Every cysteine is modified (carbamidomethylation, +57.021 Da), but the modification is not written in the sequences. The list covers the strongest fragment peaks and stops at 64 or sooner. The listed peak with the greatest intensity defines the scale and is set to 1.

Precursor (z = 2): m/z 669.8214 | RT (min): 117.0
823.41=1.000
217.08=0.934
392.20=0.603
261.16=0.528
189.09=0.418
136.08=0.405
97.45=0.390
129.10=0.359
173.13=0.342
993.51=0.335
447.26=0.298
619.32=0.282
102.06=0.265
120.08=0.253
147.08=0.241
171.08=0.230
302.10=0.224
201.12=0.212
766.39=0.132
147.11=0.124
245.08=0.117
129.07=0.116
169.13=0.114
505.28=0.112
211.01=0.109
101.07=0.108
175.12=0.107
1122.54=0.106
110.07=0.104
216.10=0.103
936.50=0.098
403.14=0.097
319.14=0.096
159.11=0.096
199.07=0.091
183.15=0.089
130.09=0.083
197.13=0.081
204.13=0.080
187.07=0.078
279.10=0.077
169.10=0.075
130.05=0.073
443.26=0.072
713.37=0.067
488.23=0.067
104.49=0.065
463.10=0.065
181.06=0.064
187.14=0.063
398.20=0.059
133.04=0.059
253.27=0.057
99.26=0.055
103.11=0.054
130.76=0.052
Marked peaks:
- imm E, 102.06
- imm F, 120.08
- y1-H2O, 129.10
- y1-NH3, 130.09
- y1, 147.11
- internal EG, 187.07
- a2, 189.09
- b2-H2O, 199.07
- y2, 204.13
- b2, 217.08
- internal DE, 245.08
- y3, 261.16
- internal DEG, 302.10
- internal GFN, 319.14
- y4, 392.20
- b4, 403.14
- y5, 505.28
- y6, 619.32
- y7, 766.39
- y8, 823.41
- y9, 936.50
- y10, 993.51
- y11, 1122.54
Candidates:
#1 TDEGLGFNIMGGK - confident
Modified residues: none; Formula: C57H91N15O20S; Precursor mass error: -0.2 ppm; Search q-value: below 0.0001; From protein: Protein lin-7 homolog B (Lin7b, O88951); Location: 99-111; Order not shown by the fragments: T1-D2

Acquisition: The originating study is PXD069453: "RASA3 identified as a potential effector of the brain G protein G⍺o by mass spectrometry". Sample: Mus musculus. The sample: material: whole brain lysate immunoprecipitate; treatment: control IgG IP; extract: gel plug in-gel tryptic digest. The protein sample was treated with trypsin for digestion. Note that the data were acquired on Q Exactive Plus with HCD fragmentation.